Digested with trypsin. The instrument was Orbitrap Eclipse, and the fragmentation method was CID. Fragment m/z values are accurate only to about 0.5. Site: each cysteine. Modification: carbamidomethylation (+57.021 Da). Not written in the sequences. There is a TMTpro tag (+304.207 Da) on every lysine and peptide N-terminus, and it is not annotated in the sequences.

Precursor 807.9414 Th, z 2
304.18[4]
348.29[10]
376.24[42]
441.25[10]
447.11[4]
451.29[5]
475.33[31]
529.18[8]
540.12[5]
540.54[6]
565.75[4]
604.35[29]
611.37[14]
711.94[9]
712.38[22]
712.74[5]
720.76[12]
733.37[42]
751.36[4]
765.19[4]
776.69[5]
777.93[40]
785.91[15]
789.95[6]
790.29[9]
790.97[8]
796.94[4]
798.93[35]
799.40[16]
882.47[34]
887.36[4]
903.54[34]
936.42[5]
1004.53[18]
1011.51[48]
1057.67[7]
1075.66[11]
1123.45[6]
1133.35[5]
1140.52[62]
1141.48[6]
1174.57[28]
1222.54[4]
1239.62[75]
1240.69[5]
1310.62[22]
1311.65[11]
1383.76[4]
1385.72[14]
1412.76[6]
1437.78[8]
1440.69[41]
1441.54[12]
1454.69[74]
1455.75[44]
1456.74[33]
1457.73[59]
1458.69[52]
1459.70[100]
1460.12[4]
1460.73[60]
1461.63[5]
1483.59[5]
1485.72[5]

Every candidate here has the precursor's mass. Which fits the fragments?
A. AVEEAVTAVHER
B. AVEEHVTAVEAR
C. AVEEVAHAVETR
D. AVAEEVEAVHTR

Final answer: A, AVEEAVTAVHER.

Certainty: 99%
Marked peaks: 304.18 is y2 | 348.29 is a1 | 376.24 is b1 | 441.25 is y3 | 475.33 is b2 | 604.35 is b3 | 611.37 is y5 | 711.94 is b11-H2O++ | 712.38 is y6 | 733.37 is b4 | 798.93 is p-H2O++ | 882.47 is y8 | 903.54 is b6 | 1004.53 is b7 | 1011.51 is y9 | 1057.67 is b8-H2O | 1075.66 is b8 | 1123.45 is y10-NH3 | 1140.52 is y10 | 1141.48 is y10 M+1 | 1174.57 is b9 | 1222.54 is y11-NH3 | 1239.62 is y11 | 1240.69 is y11 M+1 | 1412.76 is a11 | 1440.69 is b11 | 1441.54 is b11 M+1